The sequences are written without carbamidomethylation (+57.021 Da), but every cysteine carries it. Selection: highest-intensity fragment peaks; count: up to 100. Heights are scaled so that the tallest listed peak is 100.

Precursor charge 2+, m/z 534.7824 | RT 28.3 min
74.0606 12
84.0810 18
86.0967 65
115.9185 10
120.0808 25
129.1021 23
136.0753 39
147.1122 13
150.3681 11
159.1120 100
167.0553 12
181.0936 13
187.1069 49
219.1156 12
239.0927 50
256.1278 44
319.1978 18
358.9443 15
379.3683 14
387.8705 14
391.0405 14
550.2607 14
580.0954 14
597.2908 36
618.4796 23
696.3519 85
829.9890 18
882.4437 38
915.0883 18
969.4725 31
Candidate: VSSVVDYTAK (99%)
PTMs: none | Precursor error: +0.3 ppm | Matched intensity: 60% | Cleavages seen: 6 of 9 | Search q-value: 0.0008
What each peak is:
| m/z | ion |
|---|---|
| 74.0606 | T immonium |
| 84.0810 | K-17 immonium |
| 129.1021 | y_1-18 |
| 136.0753 | Y immonium |
| 147.1122 | y_1 |
| 159.1120 | a_2 |
| 187.1069 | b_2 |
| 256.1278 | b_3-18 |
| 319.1978 | y_3 |
| 597.2908 | y_5 |
| 696.3519 | y_6 |
| 882.4437 | y_8 |
| 969.4725 | y_9 |

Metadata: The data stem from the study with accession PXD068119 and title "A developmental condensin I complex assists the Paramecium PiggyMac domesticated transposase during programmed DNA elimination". The sample derives from Paramecium tetraurelia. Protease used: trypsin. The instrument was timsTOF Pro 2.